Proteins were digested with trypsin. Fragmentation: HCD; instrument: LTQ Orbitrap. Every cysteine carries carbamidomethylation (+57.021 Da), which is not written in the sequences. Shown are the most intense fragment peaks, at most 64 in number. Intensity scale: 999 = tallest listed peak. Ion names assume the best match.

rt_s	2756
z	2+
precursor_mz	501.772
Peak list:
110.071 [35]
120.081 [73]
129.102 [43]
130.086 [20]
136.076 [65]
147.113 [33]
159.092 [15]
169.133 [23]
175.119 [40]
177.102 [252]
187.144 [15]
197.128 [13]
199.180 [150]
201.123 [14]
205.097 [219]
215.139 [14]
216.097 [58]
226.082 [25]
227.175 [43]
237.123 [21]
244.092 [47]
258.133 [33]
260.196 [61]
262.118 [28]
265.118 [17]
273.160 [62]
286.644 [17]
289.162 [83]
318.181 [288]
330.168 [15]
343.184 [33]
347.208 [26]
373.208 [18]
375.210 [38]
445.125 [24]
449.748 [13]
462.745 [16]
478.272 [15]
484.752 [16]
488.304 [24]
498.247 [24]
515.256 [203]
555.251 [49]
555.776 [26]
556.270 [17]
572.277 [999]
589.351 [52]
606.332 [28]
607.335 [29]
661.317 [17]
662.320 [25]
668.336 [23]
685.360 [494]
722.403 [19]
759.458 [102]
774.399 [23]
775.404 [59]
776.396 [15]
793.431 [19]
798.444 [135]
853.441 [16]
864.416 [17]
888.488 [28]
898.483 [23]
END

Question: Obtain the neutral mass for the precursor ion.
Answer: 1001.529 Da [(m/z − 1.00728) × 2].

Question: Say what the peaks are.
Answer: 175.12 (y1); 289.16 (y2); 515.26 (y4); 258.13 (y4(2+)); 572.28 (y5); 286.64 (y5(2+)); 685.36 (y6); 343.18 (y6(2+)); 798.44 (y7); 205.10 (b2); 318.18 (b3); 555.25 (y5-NH3); 668.34 (y6-NH3); 177.10 (a2); 199.18 (int LI-CO); 216.10 (int EN-CO); 226.08 (int EN-H2O); 227.18 (int LI); 244.09 (int EN); 120.08 (F immonium)

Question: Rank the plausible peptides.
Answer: GFLIGPENR (99%)

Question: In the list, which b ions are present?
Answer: b2 and b3.

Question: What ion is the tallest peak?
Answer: m/z 572.277 is due to y5, that is, the last 5 residues (GPENR), charge 1+.

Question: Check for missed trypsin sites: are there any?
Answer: There are none.